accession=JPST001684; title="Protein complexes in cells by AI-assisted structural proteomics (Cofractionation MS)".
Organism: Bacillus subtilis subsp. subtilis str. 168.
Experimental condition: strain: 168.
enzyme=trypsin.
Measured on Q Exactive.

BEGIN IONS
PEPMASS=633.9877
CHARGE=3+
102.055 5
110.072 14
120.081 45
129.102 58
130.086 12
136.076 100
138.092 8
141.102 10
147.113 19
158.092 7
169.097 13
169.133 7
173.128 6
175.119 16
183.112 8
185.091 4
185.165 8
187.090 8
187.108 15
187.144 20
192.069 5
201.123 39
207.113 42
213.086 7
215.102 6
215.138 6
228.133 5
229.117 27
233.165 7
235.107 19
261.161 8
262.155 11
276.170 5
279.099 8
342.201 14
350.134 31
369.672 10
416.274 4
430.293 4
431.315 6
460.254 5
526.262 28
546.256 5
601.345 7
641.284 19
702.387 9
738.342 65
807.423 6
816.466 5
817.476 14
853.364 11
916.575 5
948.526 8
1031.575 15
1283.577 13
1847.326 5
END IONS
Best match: IDLFKPAYVDPDTSYR 99%
Share of listed intensity explained: 63%; Bond coverage: 9 of 15; Precursor neutral mass: 1898.941 Da
Identified fragments:
mz,ion
136.076,immonium Y
738.342,y6
120.081,immonium F
207.113,internal AY-CO
201.123,a2
526.262,y4
229.117,b2
235.107,internal AY
641.284,y5
175.119,y1
187.108,internal VD-CO
342.201,b3
169.097,internal PA
1283.577,y11
853.364,y7
141.102,internal PA-CO
369.672,y6^2
261.161,internal LF
948.526,b8
158.092,y1-NH3
213.086,internal DP
233.165,internal LF-CO
215.102,internal VD
276.170,internal FK
460.254,internal KPAY
546.256,internal PAYVD
185.091,internal DP-CO